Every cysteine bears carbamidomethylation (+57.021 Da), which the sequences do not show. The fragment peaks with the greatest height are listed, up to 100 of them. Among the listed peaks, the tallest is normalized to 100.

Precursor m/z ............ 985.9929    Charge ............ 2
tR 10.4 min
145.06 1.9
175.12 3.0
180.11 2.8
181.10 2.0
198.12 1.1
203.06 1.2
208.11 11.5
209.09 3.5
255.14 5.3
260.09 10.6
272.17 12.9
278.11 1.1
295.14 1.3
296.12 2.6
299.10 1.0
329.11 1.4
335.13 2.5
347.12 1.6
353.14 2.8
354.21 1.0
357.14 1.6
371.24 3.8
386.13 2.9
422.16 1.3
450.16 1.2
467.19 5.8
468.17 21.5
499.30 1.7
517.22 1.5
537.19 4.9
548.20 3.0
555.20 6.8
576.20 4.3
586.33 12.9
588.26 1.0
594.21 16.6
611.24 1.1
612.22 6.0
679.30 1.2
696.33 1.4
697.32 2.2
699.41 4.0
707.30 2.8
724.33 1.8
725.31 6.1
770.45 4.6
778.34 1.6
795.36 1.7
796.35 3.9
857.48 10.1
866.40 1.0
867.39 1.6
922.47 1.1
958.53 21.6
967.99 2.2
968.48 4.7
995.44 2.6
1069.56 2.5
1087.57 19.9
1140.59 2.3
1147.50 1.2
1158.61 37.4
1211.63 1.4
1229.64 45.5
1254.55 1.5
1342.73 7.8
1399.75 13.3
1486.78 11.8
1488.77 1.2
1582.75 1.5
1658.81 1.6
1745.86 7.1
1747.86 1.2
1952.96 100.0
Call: QPSGDSGLAAETSAISQVPR
How sure: near certain
Molecular formula: C81H135N25O32; Calculated mass: 1969.9705 Da; Precursor error: +0.4 ppm; Intensity explained: 66%; Bonds covered: 16 of 19; Order not fixed by the main ion series: Q1-P2, S3-D5
Peak assignments:
| m/z | ion |
|---|---|
| 145.06 | internal SG |
| 175.12 | y(1) |
| 198.12 | a(2) |
| 203.06 | internal DS |
| 208.11 | b(2)-18 |
| 209.09 | b(2)-17 |
| 255.14 | y(2)-17 |
| 260.09 | internal SGD |
| 272.17 | y(2) |
| 295.14 | b(3)-18 |
| 296.12 | b(3)-17 |
| 347.12 | internal SGDS |
| 353.14 | b(4)-17 |
| 354.21 | y(3)-17 |
| 357.14 | internal PSGD |
| 371.24 | y(3) |
| 467.19 | b(5)-18 |
| 468.17 | b(5)-17 |
| 499.30 | y(4) |
| 555.20 | b(6)-17 |
| 586.33 | y(5) |
| 611.24 | b(7)-18 |
| 612.22 | b(7)-17 |
| 699.41 | y(6) |
| 724.33 | b(8)-18 |
| 725.31 | b(8)-17 |
| 770.45 | y(7) |
| 795.36 | b(9)-18 |
| 796.35 | b(9)-17 |
| 857.48 | y(8) |
| 866.40 | b(10)-18 |
| 867.39 | b(10)-17 |
| 958.53 | y(9) |
| 995.44 | b(11)-18 |
| 1069.56 | y(10)-18 |
| 1087.57 | y(10) |
| 1140.59 | y(11)-18 |
| 1158.61 | y(11) |
| 1211.63 | y(12)-18 |
| 1229.64 | y(12) |
| 1254.55 | b(14)-18 |
| 1342.73 | y(13) |
| 1399.75 | y(14) |
| 1486.78 | y(15) |
| 1745.86 | y(18) |

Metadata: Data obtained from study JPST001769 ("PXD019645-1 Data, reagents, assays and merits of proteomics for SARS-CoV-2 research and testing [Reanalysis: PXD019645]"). Proteolysis: trypsin. Recorded on Orbitrap Fusion Lumos.